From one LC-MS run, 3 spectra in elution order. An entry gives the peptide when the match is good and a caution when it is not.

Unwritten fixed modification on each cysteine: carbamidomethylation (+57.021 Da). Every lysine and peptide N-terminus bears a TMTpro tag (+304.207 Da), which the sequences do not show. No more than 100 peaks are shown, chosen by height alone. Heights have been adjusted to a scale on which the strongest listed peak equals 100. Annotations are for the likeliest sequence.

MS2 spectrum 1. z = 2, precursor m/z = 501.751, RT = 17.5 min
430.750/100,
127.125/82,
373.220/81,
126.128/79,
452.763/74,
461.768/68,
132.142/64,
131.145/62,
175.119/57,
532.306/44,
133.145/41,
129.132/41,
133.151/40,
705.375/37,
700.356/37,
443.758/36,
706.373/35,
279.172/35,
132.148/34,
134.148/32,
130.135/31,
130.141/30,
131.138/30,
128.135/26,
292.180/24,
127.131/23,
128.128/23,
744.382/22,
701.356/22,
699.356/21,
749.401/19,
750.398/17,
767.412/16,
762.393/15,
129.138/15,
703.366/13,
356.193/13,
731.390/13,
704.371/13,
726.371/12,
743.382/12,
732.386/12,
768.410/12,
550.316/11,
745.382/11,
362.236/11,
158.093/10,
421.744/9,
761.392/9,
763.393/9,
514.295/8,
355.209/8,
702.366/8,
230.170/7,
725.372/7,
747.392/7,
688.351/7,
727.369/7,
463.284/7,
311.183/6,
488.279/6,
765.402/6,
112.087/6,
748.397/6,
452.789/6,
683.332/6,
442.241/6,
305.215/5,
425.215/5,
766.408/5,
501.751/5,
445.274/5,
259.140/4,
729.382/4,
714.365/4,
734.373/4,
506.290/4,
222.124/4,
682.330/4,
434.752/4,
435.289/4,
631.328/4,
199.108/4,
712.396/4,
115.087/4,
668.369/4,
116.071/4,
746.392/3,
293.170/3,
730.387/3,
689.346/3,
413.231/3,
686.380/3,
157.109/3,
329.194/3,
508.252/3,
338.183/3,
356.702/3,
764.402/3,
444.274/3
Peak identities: -
Proposed sequence: unassigned
Observed mass: 1001.487 Da

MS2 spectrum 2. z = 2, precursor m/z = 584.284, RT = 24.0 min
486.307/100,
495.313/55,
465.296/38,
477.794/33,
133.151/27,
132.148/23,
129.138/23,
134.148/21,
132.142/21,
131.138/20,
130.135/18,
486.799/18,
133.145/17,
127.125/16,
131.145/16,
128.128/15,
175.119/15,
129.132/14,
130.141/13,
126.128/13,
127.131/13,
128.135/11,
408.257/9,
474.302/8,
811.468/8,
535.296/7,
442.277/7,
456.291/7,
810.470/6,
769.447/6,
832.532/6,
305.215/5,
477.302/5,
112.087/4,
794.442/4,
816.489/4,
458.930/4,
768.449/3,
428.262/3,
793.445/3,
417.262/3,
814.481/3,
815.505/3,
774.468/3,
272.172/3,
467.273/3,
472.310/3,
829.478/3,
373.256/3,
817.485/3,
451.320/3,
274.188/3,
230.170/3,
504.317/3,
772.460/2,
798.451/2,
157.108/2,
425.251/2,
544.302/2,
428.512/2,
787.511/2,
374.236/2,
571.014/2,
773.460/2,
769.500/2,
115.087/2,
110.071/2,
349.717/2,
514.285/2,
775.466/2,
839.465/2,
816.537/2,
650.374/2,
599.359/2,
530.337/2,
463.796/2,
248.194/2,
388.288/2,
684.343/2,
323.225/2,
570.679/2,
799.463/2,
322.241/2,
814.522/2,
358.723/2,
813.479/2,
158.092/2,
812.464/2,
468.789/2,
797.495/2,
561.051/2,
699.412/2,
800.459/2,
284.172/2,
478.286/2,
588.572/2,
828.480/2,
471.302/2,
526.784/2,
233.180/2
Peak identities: -
Proposed sequence: no peptide assigned
Observed mass: 1166.553 Da

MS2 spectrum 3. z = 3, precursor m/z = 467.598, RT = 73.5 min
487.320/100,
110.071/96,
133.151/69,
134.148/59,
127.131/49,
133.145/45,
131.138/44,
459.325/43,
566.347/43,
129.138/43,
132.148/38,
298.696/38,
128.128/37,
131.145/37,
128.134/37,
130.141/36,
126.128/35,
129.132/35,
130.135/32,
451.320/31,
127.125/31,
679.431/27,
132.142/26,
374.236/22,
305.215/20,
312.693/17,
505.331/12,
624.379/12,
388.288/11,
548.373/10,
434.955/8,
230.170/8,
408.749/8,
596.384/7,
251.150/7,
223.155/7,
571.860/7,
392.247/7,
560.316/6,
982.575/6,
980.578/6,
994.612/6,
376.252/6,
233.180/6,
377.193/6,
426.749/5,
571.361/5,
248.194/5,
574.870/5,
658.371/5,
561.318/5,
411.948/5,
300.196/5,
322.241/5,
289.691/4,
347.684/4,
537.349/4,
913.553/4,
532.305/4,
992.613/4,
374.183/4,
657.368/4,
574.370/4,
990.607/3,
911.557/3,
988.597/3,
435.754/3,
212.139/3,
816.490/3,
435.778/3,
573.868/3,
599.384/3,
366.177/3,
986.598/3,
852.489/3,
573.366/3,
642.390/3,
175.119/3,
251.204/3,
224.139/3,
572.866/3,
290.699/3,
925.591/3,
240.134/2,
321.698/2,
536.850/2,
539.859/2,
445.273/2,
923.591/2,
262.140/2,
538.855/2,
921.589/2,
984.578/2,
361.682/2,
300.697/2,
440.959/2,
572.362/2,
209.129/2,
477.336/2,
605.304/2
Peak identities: -
Proposed sequence: not identified
Observed mass: 1399.772 Da

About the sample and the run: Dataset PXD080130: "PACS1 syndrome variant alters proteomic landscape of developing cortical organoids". Sample from Homo sapiens. The sample: material: cortical organoids. The digestion used trypsin. The mass spectrometer used was Orbitrap Fusion Lumos, with HCD as the fragmentation method.